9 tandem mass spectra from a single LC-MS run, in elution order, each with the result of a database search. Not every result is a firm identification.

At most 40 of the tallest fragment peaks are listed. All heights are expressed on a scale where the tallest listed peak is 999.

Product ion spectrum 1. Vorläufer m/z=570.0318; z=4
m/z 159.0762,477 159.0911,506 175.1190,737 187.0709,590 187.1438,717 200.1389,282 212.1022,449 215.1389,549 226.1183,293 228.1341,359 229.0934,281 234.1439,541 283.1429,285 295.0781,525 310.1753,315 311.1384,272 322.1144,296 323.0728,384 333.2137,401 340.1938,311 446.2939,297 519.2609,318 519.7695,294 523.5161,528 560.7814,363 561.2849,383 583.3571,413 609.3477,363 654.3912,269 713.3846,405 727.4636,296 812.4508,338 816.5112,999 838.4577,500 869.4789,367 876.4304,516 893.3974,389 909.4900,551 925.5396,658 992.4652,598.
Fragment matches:
159.0762	a2+
159.0911	imm W
187.0709	b2+
212.1022	int GPG
215.1389	y4-NH3++
234.1439	y2+
333.2137	y3+
446.2939	y4+
519.7695	y9-NH3++
523.5161	y19++++
583.3571	y5+
654.3912	y6+
869.4789	y8+
876.4304	y16++
Assignment: ADPNKPMNGPGE(me)WNTAHIVSK - 0.35; alternatively other - 0.65

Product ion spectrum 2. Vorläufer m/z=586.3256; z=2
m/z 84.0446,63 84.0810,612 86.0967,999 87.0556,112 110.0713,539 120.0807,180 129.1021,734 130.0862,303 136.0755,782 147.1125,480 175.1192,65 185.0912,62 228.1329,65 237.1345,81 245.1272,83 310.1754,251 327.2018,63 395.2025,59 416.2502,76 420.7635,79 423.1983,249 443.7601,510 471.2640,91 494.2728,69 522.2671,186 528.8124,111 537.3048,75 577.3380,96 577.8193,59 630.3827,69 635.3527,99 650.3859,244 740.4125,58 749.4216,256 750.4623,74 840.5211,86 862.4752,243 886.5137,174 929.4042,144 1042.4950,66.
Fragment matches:
84.0810	imm K-NH3
86.0967	imm L/I
87.0556	imm N
110.0713	imm H
129.1021	y1-H2O+
130.0862	y1-NH3+
136.0755	imm Y
147.1125	y1+
228.1329	int IN
237.1345	int HV
310.1754	y2+
327.2018	int VIN
395.2025	a4+
423.1983	b4+
443.7601	y7++
494.2728	a5+
522.2671	b5+
528.8124	y9++
537.3048	y4+
635.3527	b6+
650.3859	y5+
862.4752	b8+
886.5137	y7+
Assignment: N(deam)GIHVINLYK - 0.99
Modified residues: deamidation on N1 | Formula: C54H86N14O15 | Share of listed intensity explained: 81% | Bonds covered: 7 of 9

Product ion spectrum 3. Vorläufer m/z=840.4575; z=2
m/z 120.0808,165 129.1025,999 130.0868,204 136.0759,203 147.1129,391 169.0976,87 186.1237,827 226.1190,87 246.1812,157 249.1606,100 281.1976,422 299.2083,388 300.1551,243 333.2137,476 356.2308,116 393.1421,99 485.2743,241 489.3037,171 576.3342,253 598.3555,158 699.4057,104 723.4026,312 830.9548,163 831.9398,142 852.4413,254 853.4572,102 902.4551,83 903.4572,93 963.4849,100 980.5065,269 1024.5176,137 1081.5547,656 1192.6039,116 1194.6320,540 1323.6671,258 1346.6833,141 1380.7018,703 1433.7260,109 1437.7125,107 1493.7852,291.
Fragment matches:
120.0808	imm F
129.1025	y1-H2O+
130.0868	y1-NH3+
147.1129	y1+
169.0976	b2-NH3+
186.1237	b2+
246.1812	y2+
281.1976	b3-H2O+
299.2083	b3+
300.1551	int LGE
333.2137	y3+
356.2308	b4+
485.2743	b5+
489.3037	y5+
576.3342	y6+
598.3555	b6+
699.4057	b7+
723.4026	y7+
830.9548	precursor-H2O++
852.4413	y8+
963.4849	y9-NH3+
980.5065	y9+
1081.5547	y10+
1194.6320	y11+
1323.6671	y12+
1346.6833	b13+
1380.7018	y13+
1433.7260	b14+
1493.7852	y14+
Assignment: GKLGELTQEFSGVSVK with an M+1 precursor - 0.99
Modified residues: none | Formula: C74H123N19O25 | Share of listed intensity explained: 88% | Bonds covered: 13 of 15

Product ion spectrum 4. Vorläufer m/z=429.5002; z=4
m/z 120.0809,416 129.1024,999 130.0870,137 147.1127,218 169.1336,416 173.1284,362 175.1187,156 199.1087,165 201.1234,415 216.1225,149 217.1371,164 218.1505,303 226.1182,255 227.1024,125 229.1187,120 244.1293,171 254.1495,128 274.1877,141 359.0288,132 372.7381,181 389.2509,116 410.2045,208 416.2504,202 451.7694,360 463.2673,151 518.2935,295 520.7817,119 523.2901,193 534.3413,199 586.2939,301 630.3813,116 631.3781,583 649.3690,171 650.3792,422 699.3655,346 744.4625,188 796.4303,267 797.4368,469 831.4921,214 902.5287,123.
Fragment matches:
129.1024	y1-H2O+
130.0870	y1-NH3+
147.1127	y1+
372.7381	y6++
389.2509	y3+
416.2504	y7++
451.7694	y8++
518.2935	y4+
523.2901	b14+++
631.3781	y5+
699.3655	b6+
744.4625	y6+
831.4921	y7+
902.5287	y8+
Assignment: IKDINDIASLLENKK with an M+1 precursor - 0.99
Modified residues: none | Formula: C75H132N20O25 | Share of listed intensity explained: 41% | Bonds covered: 8 of 14

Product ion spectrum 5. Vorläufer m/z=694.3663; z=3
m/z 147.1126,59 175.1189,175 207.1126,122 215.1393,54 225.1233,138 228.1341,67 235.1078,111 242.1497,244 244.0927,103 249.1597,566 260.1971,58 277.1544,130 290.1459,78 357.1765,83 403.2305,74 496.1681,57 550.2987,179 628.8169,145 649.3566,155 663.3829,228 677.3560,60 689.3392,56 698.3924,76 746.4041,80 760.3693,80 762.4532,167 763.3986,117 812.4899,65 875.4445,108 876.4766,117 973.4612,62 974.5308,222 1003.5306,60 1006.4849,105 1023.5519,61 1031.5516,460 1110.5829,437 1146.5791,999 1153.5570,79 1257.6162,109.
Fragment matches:
147.1126	y1+
260.1971	y2+
677.3560	y12++
812.4899	y7+
974.5308	y18-H2O++
Assignment: N(deam)GTIDLITSDHTPLNVELK - 0.45; alternatively NGTIDLITSDHTPLNVELK with an M+1 precursor - 0.15; alternatively other - 0.40

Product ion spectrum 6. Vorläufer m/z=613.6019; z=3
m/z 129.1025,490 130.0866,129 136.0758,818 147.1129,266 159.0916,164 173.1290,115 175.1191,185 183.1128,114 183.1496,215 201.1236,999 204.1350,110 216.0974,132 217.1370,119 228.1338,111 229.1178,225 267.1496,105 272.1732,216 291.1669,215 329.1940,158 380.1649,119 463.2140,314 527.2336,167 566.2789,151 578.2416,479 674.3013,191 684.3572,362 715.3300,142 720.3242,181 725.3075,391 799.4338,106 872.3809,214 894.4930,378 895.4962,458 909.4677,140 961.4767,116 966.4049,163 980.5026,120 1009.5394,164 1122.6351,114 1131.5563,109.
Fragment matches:
129.1025	y1-H2O+
130.0866	y1-NH3+
136.0758	imm Y
147.1129	y1+
204.1350	y2+
291.1669	y3+
380.1649	b3+
463.2140	y5+
527.2336	b4+
578.2416	y6+
674.3013	b5+
725.3075	y7+
872.3809	y8+
966.4049	b7+
Assignment: NQHFFYEFFDGDSGK with an M+1 precursor - 0.99
Modified residues: none | Formula: C86H108N20O26 | Share of listed intensity explained: 43% | Bonds covered: 10 of 14

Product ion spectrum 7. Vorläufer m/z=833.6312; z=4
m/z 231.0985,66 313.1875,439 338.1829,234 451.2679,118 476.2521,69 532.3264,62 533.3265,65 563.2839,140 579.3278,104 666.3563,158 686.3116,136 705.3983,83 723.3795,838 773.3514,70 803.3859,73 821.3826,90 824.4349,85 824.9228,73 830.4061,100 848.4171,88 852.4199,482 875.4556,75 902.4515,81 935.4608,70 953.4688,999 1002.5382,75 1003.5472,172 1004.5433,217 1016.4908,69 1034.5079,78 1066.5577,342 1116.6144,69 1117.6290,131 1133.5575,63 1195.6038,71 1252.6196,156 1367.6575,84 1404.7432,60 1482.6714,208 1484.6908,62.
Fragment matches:
231.0985	int TE
313.1875	b3+
338.1829	y2+
451.2679	y3+
476.2521	b4+
563.2839	b5+
579.3278	y4+
666.3563	y5+
686.3116	int PSTWVD
723.3795	y6+
830.4061	b8-H2O+
848.4171	b8+
852.4199	y7+
935.4608	y8-H2O+
953.4688	y8+
1016.4908	b9-H2O+
1034.5079	b9+
1066.5577	y9+
1133.5575	b10+
1195.6038	y10+
1252.6196	y11+
1367.6575	y12+
1482.6714	y13+
Assignment: NVVYSPSTWVDAN(deam)GNGSVDDGEITEGSQLYR with an M+1 precursor - 0.45; alternatively NVVYSPSTWVDANGN(deam)GSVDDGEITEGSQLYR with an M+1 precursor - 0.45; alternatively other - 0.10

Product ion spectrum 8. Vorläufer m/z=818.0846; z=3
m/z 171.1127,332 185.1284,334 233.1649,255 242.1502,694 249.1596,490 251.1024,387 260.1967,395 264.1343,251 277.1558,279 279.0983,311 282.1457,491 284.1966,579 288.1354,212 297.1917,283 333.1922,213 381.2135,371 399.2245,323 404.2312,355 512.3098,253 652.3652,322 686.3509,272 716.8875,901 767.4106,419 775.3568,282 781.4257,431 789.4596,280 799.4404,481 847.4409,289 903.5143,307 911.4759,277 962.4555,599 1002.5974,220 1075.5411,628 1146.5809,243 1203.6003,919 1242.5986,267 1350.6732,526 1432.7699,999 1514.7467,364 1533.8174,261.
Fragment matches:
185.1284	b2+
242.1502	b3+
260.1967	y2+
716.8875	y13++
767.4106	y14++
903.5143	y8+
1432.7699	y13+
1533.8174	y14+
Assignment: IAGMEQTWTPDAFVDKTVAELK with an M+2 precursor - 0.90
Modified residues: none | Formula: C110H172N26O35S | Share of listed intensity explained: 27% | Bonds covered: 6 of 21 | From protein: GMP synthase [glutamine-hydrolyzing] (guaA, A0ABY0U3A4)

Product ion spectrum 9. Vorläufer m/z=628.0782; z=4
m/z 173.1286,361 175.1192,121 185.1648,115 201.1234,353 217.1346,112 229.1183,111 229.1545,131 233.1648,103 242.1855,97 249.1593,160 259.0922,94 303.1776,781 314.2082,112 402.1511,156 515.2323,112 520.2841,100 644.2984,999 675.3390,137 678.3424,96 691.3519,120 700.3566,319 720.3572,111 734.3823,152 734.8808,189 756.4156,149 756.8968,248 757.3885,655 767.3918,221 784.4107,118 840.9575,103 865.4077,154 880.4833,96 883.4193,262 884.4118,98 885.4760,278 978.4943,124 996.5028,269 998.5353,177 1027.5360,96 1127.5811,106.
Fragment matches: -
Assignment: unassigned

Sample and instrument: Biological source: Maribacter sp. MAR_2009_72. Recorded for this sample: strain: MAR_2009_72 (DSM 29384); material: cells; medium: HaHa_100V with 0.3 g/L casamino acids; treatment: galactose; dose: 2 g/L; time: harvest at OD600 0.25. Cleaved with trypsin. These are HCD spectra acquired on Q Exactive HF.